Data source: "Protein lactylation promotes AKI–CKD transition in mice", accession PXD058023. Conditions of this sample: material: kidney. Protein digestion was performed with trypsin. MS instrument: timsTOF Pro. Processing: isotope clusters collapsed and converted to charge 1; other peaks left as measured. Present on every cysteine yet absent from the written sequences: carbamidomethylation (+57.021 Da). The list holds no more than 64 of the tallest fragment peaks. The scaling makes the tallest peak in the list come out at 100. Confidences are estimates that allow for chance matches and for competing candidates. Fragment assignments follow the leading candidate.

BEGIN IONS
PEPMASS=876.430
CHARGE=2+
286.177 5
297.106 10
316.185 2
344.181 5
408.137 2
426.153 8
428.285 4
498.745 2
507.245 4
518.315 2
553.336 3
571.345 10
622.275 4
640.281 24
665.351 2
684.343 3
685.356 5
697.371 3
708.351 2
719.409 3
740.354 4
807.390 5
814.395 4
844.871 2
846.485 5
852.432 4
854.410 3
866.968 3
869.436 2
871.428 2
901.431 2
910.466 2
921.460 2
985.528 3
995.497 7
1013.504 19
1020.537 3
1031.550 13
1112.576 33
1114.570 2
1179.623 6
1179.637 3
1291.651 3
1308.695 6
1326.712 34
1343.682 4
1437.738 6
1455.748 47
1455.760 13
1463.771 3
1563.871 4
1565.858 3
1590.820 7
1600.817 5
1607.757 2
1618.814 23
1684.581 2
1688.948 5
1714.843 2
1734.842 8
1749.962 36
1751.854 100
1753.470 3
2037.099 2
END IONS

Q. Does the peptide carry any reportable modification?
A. Yes. Modification list: hydroxyisobutyrylation on K11.

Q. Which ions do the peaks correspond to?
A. 297.106 [y2 +YD], 426.153 [y3 +E], 640.281 [y4 +K(+86.04)], 852.432 [y6 +LV], 684.343 [b6], 1013.504 [b9 +ESL], 1112.576 [b10 +V], 1326.712 [b11 +K(+86.04)], 1455.748 [b12 +E], 1618.814 [b13 +Y], 408.137 [y3-H2O], 622.275 [y4-H2O], 921.460 [y7-H2O], 995.497 [b9-H2O], 498.745 [b9-NH3^2+], 1308.695 [b11-H2O], 1437.738 [b12-H2O], 1600.817 [b13-H2O], 1590.820 [a13], 1751.854 [precursor], 316.185 [int. K(+86.04)E-CO], 344.181 [int. K(+86.04)E], 507.245 [int. K(+86.04)EY]

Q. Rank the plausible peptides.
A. FAHTNIESLVK(+86.04)EYD (0.90)

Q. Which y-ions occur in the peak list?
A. y2, y3, y4 and y6.